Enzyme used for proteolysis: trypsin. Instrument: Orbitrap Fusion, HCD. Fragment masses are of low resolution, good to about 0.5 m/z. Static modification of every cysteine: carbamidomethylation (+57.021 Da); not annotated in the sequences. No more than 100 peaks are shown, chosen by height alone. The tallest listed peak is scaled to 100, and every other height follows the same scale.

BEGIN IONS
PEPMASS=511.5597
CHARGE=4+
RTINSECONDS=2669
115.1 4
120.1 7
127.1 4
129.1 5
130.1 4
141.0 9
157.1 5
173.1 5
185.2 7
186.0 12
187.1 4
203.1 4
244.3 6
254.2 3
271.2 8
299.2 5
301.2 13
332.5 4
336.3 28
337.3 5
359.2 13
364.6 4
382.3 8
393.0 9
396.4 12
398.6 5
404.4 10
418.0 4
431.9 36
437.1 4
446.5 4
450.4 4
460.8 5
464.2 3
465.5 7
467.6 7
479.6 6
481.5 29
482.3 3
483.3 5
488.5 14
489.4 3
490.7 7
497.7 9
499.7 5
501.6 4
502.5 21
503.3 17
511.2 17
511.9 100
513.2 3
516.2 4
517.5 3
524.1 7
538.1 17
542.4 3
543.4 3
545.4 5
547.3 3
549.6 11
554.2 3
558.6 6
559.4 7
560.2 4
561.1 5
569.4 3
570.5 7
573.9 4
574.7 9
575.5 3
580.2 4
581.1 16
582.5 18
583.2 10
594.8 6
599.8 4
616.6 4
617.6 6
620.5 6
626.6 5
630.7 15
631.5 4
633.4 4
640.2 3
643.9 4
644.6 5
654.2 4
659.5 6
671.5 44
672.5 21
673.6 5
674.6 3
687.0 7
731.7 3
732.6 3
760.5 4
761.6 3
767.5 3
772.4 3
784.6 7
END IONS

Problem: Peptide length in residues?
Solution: A total of 20 residues.

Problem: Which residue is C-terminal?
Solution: The residue is lysine (K).

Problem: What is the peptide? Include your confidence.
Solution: GGALVTRPLSHAVLPGITRK
Confidence: very high
Competing matches: -

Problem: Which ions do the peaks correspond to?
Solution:
| m/z | ion |
|---|---|
| 404.4 | y3 |
| 574.7 | y5 |
| 671.5 | y6 |
| 336.3 | y6++ |
| 784.6 | y7 |
| 582.5 | y16+++ |
| 115.1 | b2 |
| 299.2 | b4 |
| 545.4 | b11++ |
| 581.1 | b12++ |
| 630.7 | b13++ |
| 687.0 | b14++ |
| 481.5 | b6-H2O |
| 482.3 | b6-H2O iso1 |
| 575.5 | y5 iso1 |
| 672.5 | y6 iso1 |

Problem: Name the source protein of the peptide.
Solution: Probable branched-chain-amino-acid aminotransferase (BK022_22125, A0A1S1P1T1), residues 192 to 211 (shared; other genes: 1).

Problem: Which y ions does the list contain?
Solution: y3, y5, y6, y7 and y16.